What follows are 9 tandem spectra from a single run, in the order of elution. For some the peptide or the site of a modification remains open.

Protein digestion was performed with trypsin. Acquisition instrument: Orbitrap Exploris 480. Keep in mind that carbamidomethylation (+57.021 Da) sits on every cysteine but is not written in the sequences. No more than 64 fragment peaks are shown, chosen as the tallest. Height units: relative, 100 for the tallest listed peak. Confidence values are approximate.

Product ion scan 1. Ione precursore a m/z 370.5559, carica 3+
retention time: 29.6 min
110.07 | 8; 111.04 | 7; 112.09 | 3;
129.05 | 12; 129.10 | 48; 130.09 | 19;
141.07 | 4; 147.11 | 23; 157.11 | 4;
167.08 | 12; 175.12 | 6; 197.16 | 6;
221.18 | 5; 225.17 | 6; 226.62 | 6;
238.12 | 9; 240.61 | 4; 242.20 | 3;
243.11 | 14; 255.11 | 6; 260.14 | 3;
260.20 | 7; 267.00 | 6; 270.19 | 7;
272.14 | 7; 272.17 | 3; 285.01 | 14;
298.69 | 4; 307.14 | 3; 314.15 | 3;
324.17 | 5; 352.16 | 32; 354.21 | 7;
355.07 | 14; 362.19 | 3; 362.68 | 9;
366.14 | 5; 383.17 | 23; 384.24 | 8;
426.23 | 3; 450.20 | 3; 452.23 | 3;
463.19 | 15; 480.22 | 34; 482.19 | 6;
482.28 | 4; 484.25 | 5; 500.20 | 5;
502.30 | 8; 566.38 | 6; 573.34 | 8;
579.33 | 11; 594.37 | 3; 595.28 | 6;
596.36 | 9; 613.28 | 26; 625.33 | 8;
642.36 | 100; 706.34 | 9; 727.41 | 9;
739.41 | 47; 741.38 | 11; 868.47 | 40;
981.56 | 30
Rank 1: KINGTPARPR
Probability: 0.80
Annotation: 112.09 (imm. R-NH3), 157.11 (y1-H2O), 175.12 (y1), 272.17 (y2), 298.69 (y5(2+)), 426.23 (y8-NH3(2+)), 482.28 (y4-NH3), 579.33 (y5-NH3), 596.36 (y5), 868.47 (y8), 981.56 (y9)

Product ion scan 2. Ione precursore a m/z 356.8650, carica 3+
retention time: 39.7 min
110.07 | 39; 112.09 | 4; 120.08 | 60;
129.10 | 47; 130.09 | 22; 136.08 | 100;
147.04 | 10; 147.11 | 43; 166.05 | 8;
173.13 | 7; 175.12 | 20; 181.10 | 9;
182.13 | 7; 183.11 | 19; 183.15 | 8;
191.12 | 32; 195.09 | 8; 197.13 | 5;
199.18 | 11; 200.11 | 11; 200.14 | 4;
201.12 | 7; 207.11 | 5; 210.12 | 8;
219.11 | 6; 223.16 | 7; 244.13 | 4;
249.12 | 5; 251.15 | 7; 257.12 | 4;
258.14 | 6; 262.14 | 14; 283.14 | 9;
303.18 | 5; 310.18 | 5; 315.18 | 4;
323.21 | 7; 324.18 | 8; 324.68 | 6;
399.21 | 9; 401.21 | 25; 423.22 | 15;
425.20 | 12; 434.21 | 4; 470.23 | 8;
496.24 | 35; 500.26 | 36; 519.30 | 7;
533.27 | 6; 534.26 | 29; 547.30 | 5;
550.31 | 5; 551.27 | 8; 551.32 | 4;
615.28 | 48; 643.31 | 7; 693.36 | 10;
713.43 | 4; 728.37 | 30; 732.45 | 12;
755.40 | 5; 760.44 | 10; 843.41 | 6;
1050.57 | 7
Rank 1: QVIIDTHSR
Probability: 0.90
Modified residues: none
Cleavages seen: 5 of 8
Annotation: 110.07 (imm. H), 112.09 (imm. R-NH3), 175.12 (y1), 200.11 (y3(2+)), 200.14 (a2), 210.12 (b2-H2O), 323.21 (b3-H2O), 399.21 (y3), 500.26 (y4), 551.32 (b5-H2O), 615.28 (y5), 728.37 (y6)

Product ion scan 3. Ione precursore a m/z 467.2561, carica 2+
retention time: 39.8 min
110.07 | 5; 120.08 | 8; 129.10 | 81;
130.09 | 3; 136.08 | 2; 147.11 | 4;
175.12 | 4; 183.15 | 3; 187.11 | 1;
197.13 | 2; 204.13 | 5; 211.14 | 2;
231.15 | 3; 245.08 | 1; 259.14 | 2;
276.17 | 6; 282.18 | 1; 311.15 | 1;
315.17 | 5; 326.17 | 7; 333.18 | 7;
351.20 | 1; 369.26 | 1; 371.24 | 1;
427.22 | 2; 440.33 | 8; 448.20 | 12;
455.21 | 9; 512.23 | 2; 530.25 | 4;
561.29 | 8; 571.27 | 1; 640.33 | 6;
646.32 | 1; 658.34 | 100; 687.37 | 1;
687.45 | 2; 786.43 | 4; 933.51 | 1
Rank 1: FKPLDEGK
Probability: 0.99
Modified residues: none
Cleavages seen: 7 of 7
Annotation: 120.08 (imm. F), 129.10 (y1-H2O), 130.09 (y1-NH3), 147.11 (y1), 183.15 (internal PL-CO), 187.11 (y2-NH3), 204.13 (y2), 211.14 (internal PL), 245.08 (internal DE), 259.14 (b2-NH3), 276.17 (b2), 315.17 (y3-H2O), 326.17 (internal PLD), 333.18 (y3), 448.20 (y4), 455.21 (internal PLDE), 512.23 (internal PLDEG), 561.29 (y5), 640.33 (y6-H2O), 658.34 (y6), 786.43 (y7)

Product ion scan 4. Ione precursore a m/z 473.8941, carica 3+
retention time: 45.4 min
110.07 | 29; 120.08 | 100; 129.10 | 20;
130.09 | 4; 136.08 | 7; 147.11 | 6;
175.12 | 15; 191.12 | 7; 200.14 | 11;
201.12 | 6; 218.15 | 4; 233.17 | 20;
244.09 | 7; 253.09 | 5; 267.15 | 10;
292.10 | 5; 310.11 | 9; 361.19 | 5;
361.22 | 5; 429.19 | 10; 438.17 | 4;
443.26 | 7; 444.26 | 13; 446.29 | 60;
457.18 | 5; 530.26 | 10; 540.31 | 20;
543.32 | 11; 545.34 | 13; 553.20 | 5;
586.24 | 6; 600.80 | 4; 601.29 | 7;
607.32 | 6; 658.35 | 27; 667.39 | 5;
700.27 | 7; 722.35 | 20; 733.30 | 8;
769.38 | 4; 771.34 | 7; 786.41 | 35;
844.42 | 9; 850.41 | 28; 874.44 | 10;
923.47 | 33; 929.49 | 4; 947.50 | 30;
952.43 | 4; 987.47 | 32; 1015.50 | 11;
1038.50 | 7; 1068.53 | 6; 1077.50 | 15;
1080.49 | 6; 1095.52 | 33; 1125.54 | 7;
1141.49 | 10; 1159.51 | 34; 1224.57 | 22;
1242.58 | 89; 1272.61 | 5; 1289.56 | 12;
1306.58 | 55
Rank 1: unidentified

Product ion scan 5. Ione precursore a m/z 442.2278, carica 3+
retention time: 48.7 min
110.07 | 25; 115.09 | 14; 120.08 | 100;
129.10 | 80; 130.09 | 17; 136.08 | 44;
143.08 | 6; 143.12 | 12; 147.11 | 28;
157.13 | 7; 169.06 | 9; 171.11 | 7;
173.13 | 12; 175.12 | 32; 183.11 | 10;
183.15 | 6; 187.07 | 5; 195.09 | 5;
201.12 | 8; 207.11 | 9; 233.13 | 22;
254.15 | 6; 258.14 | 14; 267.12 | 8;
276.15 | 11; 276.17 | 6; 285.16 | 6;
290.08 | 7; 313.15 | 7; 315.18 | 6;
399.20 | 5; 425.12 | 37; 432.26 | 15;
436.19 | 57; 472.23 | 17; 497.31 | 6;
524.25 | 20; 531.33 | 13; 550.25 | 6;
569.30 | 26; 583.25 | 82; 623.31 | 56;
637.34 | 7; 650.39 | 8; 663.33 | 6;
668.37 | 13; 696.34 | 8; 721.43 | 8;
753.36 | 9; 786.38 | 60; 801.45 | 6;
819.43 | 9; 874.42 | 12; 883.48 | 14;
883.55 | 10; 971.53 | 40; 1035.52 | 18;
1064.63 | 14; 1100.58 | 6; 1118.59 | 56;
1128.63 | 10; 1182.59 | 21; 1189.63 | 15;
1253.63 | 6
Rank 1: AAFSM(+15.99)IEEVRR
Probability: 0.35
Annotation: 115.09 (a2), 120.08 (imm. F), 143.08 (b2), 175.12 (y1), 801.45 (y6), 971.53 (y8-CH4SO), 1035.52 (y8), 1118.59 (y9-CH4SO), 1182.59 (y9), 1189.63 (y10-CH4SO), 1253.63 (y10)

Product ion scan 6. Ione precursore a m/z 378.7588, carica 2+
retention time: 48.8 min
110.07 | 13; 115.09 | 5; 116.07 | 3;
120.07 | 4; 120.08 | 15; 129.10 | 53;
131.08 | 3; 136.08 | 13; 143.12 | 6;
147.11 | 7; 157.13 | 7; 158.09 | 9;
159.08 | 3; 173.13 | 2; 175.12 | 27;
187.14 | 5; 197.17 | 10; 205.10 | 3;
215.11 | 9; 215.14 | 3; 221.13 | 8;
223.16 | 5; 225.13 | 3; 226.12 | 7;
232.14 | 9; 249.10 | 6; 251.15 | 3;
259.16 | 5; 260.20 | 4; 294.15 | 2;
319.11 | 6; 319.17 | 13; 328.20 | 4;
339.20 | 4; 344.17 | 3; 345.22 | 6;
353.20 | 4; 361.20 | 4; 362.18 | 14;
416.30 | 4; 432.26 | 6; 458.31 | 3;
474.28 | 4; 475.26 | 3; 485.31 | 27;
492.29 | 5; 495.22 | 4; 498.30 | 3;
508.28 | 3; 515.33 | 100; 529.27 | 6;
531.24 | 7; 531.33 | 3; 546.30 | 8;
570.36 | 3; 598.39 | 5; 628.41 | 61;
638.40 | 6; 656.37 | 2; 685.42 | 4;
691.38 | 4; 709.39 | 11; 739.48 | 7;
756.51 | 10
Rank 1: KIGILGR
Probability: 0.99
Modified residues: none
Cleavages seen: 6 of 6
Annotation: 158.09 (y1-NH3), 175.12 (y1), 215.11 (y2-NH3), 232.14 (y2), 328.20 (y3-NH3), 345.22 (y3), 458.31 (y4), 498.30 (y5-NH3), 515.33 (y5), 628.41 (y6), 756.51 (prec)

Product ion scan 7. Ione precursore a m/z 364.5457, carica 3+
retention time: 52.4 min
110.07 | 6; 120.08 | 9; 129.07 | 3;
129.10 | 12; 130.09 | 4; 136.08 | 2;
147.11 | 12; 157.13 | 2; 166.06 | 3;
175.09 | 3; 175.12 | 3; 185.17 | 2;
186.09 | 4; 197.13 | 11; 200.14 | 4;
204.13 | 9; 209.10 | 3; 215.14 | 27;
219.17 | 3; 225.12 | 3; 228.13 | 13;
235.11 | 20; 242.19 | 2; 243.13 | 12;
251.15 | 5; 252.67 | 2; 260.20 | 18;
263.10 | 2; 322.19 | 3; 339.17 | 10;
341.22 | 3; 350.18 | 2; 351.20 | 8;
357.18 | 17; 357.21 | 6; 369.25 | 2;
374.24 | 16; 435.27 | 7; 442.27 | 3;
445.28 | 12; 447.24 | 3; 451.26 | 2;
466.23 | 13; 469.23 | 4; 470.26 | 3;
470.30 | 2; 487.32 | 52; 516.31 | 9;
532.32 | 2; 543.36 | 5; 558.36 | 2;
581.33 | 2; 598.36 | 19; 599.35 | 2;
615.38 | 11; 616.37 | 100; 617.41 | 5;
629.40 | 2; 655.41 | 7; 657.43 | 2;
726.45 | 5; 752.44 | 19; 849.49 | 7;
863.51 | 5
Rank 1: EIPHVEIVR
Probability: 0.65
Annotation: 110.07 (imm. H), 175.12 (y1), 215.14 (a2), 225.12 (b2-H2O), 243.13 (b2), 516.31 (y4), 598.36 (y5-NH3), 615.38 (y5), 752.44 (y6), 849.49 (y7)

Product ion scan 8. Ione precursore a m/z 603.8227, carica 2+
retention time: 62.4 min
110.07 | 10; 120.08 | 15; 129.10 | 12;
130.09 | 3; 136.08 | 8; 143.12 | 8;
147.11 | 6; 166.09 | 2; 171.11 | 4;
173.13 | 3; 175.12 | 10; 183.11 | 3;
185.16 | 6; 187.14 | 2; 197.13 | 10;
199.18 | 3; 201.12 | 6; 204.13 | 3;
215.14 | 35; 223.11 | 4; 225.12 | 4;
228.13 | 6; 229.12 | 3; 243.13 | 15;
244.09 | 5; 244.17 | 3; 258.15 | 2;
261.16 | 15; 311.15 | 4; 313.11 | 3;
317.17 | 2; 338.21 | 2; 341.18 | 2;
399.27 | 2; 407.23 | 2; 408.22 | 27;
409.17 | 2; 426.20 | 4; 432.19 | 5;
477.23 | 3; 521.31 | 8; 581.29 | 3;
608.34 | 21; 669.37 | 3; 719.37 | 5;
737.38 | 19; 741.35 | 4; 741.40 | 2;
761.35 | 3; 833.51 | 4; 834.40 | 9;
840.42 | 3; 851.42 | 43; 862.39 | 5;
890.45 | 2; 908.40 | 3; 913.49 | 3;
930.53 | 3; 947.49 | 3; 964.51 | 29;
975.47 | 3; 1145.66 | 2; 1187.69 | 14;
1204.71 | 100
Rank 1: ELLNESIFGGK
Probability: 0.99
Modified residues: none
Cleavages seen: 9 of 10
Annotation: 120.08 (imm. F), 129.10 (y1-H2O), 130.09 (y1-NH3), 147.11 (y1), 173.13 (internal SI-CO), 183.11 (internal SI-H2O), 201.12 (internal SI), 204.13 (y2), 215.14 (a2), 225.12 (b2-H2O), 228.13 (internal LN), 243.13 (b2), 244.09 (internal NE), 261.16 (y3), 338.21 (b3-H2O), 408.22 (y4), 477.23 (internal ESIF), 521.31 (y5), 581.29 (b5-H2O), 608.34 (y6), 719.37 (y7-H2O), 737.38 (y7), 834.40 (y8-NH3), 851.42 (y8), 947.49 (y9-NH3), 964.51 (y9)

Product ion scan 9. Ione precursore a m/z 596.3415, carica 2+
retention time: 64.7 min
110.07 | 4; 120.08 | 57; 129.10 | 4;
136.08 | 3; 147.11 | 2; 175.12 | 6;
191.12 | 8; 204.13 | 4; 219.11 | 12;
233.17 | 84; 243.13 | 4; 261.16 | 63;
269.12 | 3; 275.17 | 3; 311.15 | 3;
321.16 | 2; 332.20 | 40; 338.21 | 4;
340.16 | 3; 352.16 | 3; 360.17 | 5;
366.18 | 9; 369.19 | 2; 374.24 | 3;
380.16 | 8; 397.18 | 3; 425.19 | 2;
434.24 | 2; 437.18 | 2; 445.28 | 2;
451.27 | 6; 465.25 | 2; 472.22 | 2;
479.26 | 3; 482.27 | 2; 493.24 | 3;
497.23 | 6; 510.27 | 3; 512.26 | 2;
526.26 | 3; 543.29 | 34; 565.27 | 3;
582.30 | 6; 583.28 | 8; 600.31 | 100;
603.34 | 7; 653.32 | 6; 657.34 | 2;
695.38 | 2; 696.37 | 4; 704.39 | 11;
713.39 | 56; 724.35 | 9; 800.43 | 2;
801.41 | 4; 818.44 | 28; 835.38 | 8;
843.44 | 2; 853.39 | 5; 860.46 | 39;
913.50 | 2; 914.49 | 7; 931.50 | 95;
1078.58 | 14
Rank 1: LFINTSLIDR
Probability: 0.90
Modified residues: none
Cleavages seen: 6 of 9
Annotation: 120.08 (imm. F), 175.12 (y1), 233.17 (a2), 261.16 (b2), 374.24 (b3), 603.34 (y5), 704.39 (y6), 800.43 (y7-H2O), 801.41 (y7-NH3), 818.44 (y7), 913.50 (y8-H2O), 914.49 (y8-NH3), 1078.58 (y9)
Likely co-fragmented peptide: LFAFLGPNGAGK/2 at m/z 596.33, with 147.11 (y1), 204.13 (y2), 275.17 (y3), 332.20 (b3), 479.26 (b4), 543.29 (y6), 600.31 (y7), 713.39 (y8), 860.46 (b8)